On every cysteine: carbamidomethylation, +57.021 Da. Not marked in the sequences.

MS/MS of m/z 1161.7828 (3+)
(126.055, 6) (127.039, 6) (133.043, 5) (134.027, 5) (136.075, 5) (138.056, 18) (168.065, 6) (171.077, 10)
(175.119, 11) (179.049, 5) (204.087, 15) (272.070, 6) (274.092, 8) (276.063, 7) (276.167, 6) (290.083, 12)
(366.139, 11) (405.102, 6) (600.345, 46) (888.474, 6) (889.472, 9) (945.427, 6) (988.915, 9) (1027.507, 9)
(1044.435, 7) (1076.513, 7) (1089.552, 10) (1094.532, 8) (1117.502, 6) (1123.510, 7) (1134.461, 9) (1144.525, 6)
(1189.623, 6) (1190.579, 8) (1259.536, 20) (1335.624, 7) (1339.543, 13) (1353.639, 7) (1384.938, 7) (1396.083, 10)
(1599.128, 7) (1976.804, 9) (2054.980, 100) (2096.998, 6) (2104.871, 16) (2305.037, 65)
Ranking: unknown
Observed mass: 3482.327 Da

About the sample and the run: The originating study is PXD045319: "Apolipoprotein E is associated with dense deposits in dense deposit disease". The sample under study is from Homo sapiens. Conditions of this sample: material: laser-microdissected glomeruli (FFPE kidney biopsy). The proteins had been digested by trypsin.